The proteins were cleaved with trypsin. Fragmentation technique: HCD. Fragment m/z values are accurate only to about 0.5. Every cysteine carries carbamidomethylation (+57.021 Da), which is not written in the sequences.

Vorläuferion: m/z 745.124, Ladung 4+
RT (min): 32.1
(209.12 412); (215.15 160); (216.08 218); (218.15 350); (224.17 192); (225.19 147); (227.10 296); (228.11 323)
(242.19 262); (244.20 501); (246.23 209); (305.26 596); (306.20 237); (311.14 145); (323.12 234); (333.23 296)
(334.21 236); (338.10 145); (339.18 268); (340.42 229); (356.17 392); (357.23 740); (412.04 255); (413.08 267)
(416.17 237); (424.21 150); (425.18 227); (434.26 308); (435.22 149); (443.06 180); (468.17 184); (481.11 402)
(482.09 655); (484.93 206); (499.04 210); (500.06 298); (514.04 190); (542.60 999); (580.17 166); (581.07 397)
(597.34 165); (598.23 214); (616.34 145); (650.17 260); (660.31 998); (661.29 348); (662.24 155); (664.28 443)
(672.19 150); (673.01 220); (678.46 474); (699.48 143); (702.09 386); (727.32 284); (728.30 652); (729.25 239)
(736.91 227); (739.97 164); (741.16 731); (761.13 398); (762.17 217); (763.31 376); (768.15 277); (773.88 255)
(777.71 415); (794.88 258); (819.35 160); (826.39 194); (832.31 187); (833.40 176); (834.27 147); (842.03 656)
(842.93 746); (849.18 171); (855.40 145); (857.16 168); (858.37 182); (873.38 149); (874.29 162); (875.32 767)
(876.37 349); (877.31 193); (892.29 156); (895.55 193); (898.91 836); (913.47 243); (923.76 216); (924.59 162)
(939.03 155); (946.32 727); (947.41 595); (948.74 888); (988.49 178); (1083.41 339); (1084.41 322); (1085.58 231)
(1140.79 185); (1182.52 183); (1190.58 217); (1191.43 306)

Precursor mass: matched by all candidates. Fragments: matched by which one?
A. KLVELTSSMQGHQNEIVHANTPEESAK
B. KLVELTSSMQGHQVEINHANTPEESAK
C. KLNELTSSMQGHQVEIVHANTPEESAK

C fits best.

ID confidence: 0.99
Fragment matches: {"218.15": "y(2)", "224.17": "b(2)-H2O", "242.19": "b(2)", "305.26": "y(3)", "338.10": "b(3)-H2O", "339.18": "b(3)-NH3", "356.17": "b(3)", "416.17": "y(4)-H2O", "434.26": "y(4)", "468.17": "b(4)-NH3", "598.23": "b(5)", "660.31": "y(6)", "661.29": "y(6) isotope", "699.48": "b(6)", "728.30": "b(13)²⁺", "761.13": "y(7)", "762.17": "y(7) isotope", "777.71": "b(14)²⁺", "826.39": "y(15)²⁺", "842.03": "b(15)²⁺", "855.40": "b(8)-H2O", "858.37": "y(8)-NH3", "873.38": "b(8)", "875.32": "y(8)", "876.37": "y(8) isotope", "898.91": "b(16)²⁺", "923.76": "y(17)²⁺", "946.32": "y(9)", "1083.41": "y(10)", "1182.52": "y(11)", "1190.58": "y(22)²⁺"}